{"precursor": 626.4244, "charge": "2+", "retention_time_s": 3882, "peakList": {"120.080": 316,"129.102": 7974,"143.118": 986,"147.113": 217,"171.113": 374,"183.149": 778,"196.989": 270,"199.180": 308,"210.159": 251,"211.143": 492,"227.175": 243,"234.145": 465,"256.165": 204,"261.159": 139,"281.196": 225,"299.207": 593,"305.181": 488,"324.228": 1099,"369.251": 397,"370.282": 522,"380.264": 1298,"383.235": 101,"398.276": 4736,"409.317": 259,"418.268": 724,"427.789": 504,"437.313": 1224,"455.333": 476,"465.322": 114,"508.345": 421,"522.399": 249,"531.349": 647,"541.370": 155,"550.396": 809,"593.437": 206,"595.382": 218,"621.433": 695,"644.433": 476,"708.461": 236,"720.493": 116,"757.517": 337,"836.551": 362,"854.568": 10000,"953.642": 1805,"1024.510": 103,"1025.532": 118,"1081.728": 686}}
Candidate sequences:
1. GIKVPLILLASK (99%)
PTMs: none | Molecular formula: C60H110N14O14 | Calculated monoisotopic mass: 1250.8326 Da | Error: +1.3 ppm | Explained intensity: 90% | Backbone bonds with an ion: 10 of 11 | From protein: Dienelactone hydrolase domain-containing protein (SMACR_05023, A0A8S9A2Q1) | Protein's organism: Sordaria macrospora | Observed mass: 1250.834 Da | Order not fixed by the main ion series: G1-I2
Peaks accounted for: y_1 147.11, y_2 234.15, y_3 305.18, y_4 418.27, y_5 531.35, y_6 644.43, y_7 757.52, y_8 854.57, y_8++ 427.79, y_9 953.64, y_10 1081.73, y_10++ 541.37, b_2 171.11, b_3 299.21, b_4 398.28, y_1-H2O 129.10, y_8-H2O 836.55, b_3-H2O 281.20, b_4-H2O 380.26, a_2 143.12, a_4 370.28, int(PL-CO) 183.15, int(LI-CO) 199.18, int(PL) 211.14, int(LI) 227.18, int(PLI) 324.23, int(PLIL) 437.31, int(PLILL) 550.40, int(PLILLA) 621.43

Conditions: Organism: Sordaria macrospora. Sample details: strain: R19027 (wild type); genotype: wild type; genome: PRJNA391581; material: mycelium; time: 7 days; medium: BMM liquid medium; method: trypsin digestion, pH 8. The protein sample was treated with trypsin for digestion.